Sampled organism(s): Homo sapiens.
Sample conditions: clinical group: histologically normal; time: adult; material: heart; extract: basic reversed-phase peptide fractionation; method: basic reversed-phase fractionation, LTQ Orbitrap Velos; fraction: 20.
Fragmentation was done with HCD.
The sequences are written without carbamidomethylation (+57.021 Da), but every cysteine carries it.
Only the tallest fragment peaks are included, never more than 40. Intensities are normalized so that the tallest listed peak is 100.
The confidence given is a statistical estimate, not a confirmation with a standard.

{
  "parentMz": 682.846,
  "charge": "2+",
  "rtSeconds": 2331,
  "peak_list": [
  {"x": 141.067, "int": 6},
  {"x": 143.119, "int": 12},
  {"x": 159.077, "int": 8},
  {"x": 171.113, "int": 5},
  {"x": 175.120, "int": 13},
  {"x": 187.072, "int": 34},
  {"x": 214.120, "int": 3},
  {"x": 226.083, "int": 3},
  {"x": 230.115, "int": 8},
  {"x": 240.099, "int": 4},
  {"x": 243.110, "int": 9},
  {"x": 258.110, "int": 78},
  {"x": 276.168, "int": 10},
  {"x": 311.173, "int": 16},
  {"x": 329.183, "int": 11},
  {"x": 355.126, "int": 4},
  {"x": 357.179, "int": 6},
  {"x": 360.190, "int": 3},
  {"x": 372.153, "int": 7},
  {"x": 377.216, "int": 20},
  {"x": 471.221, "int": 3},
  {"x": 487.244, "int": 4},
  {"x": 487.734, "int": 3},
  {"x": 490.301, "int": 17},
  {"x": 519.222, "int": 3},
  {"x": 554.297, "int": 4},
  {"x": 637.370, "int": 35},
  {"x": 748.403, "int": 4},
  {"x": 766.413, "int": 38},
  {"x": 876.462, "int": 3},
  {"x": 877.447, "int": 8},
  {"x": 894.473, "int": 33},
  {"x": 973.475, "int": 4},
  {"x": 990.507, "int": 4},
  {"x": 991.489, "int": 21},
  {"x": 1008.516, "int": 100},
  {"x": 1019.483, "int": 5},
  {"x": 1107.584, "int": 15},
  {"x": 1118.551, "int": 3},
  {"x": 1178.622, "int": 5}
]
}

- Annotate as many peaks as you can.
  175.120 y(1)
276.168 y(2)
377.216 y(3)
490.301 y(4)
637.370 y(5)
766.413 y(6)
894.473 y(7)
1008.516 y(8)
1107.584 y(9)
554.297 y(9)++
1178.622 y(10)
187.072 b(2)
258.110 b(3)
357.179 b(4)
471.221 b(5)
360.190 y(3)-NH3
748.403 y(6)-H2O
876.462 y(7)-H2O
877.447 y(7)-NH3
990.507 y(8)-H2O
991.489 y(8)-NH3
240.099 b(3)-H2O
159.077 a(2)
230.115 a(3)
329.183 a(4)
143.119 internal-AV-CO
171.113 internal-AV
214.120 internal-VN
243.110 internal-NQ
372.153 internal-NQE
519.222 internal-NQEF

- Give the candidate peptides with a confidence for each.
  ADAVNQEFLTTR
Confidence: 99%

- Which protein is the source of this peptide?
  Desmin (DES, P17661), residues 94 to 105.